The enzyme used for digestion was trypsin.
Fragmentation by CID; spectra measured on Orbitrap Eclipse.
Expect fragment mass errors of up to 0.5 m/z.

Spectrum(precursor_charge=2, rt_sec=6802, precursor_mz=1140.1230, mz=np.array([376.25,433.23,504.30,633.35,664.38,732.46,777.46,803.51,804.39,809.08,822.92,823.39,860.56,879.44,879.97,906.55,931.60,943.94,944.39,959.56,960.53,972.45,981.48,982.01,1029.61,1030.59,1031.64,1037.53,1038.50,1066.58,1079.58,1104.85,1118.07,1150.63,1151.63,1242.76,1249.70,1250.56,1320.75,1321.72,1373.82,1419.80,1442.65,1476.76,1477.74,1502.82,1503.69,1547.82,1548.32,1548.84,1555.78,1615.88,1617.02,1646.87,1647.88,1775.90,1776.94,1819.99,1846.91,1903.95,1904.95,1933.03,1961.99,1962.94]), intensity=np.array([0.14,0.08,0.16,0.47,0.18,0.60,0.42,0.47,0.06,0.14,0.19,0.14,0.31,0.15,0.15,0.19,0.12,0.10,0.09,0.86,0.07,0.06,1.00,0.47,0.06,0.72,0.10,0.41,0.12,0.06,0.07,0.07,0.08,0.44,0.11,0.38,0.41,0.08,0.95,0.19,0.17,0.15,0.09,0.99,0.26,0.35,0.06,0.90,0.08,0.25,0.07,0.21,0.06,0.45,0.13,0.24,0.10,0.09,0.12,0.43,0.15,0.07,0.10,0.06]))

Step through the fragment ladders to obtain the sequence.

Precursor neutral mass is 2278.231 Da (m/z 1140.1230, charge state 2+).

Starting from water plus a proton (19.018), the y series reads from the C-terminus:
y? 664.38: +645.36 = residues left unassigned
y? 777.46: +113.08 = L/I
y? 906.55: +129.09 = E
y? 1037.53: +130.98 = M
y? 1150.63: +113.10 = L/I
y? 1249.70: +99.07 = V
y? 1320.75: +71.05 = A
y? 1419.80: +99.05 = V
y? 1476.76: +56.96 = G
y? 1547.82: +71.06 = A
y? 1646.87: +99.05 = V
y? 1775.90: +129.03 = E
y? 1846.91: +71.01 = A
y? 1903.95: +57.04 = G
Whole peptide (MH+) minus the last y ion: 375.29 = A with the terminal +304.21

b series (read from the N-terminus; start 1.007, a proton):
b1 376.25: +375.24 = A with the terminal +304.21
b2 433.23: +56.98 = G
b3 504.30: +71.07 = A
b4 633.35: +129.05 = E
b5 732.46: +99.11 = V
b6 803.51: +71.05 = A
b7 860.56: +57.05 = G
b8 959.56: +99.00 = V
b9 1030.59: +71.03 = A
b11 1242.76: +212.17 = maybe D + P, or L/I + V; order not shown
b12 1373.82: +131.06 = M
b13 1502.82: +129.00 = E
b14 1615.88: +113.06 = L/I
b16 1819.99: +204.11 = maybe F + G, or G + M(+15.99); order not shown
b17 1933.03: +113.04 = L/I
The gap from the last b ion to the whole peptide (MH+, less water) is 328.20, which corresponds to residues left unassigned

These singly charged ions give only part of the sequence: [TMTpro]-AGAEVAGVAVLMEL[204.11 Da]L[328.20 Da]. L = Leu or Ile.

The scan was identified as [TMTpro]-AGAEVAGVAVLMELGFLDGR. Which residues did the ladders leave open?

204.11 = GF (calculated 204.090)
328.20 = DGR (calculated 328.150)
Peptide mass: 2278.232 Da (calculated).

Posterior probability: 99%
Interpreted peaks: y14 (1476.76) | y12 (1320.75) | y15 (1547.82) | b8 (959.56) | b9 (1030.59) | b5 (732.46) | b6 (803.51) | b4 (633.35) | y16 (1646.87) | y10 (1150.63) | y19 (1903.95) | y7 (777.46) | y11 (1249.70) | y9 (1037.53) | b11 (1242.76) | b13 (1502.82) | b7 (860.56) | y14 iso1 (1477.74) | y17 (1775.90) | b14 (1615.88) | y12 iso1 (1321.72) | y8 (906.55) | y6 (664.38) | b12 (1373.82) | b3 (504.30) | y13 (1419.80) | y17-H2O^2 (879.44) | y19 iso1 (1904.95) | b1 (376.25) | y16 iso1 (1647.88) | y9 iso1 (1038.50) | y18 (1846.91) | a8 (931.60) | y10 iso1 (1151.63) | b9 iso1 (1031.64) | y17 iso1 (1776.94) | b16 (1819.99) | y11 iso1 (1250.56) | b2 (433.23) | b8 iso1 (960.53) | b17 (1933.03) | b13 iso1 (1503.69) | b6 iso1 (804.39) | b14 iso1 (1617.02)